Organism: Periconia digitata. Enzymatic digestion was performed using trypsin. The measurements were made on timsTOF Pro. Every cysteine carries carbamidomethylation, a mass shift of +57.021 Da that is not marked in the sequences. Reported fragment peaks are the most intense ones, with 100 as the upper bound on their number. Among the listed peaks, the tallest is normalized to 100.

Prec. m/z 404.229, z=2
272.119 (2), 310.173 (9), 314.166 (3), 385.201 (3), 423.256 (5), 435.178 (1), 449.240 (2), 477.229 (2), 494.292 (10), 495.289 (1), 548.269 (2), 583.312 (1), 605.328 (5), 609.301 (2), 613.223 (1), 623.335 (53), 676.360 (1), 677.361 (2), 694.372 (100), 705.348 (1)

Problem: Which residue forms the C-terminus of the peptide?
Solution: K, that is, lysine.

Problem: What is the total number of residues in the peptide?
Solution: Length: 7 residues.

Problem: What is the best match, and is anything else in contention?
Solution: LAEAIYK
Conf.: 0.99

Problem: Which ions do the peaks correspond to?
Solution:
694.372 y6
623.335 y5
494.292 y4
310.173 y2
423.256 y3
605.328 y5-H2O
385.201 b4
314.166 b3
272.119 int. AEA
477.229 int. EAIY
676.360 y6-H2O

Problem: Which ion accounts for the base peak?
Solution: m/z 694.372 corresponds to y6, i.e. the last 6 residues (AEAIYK), charge 1+.

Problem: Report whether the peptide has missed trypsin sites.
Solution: No site was missed.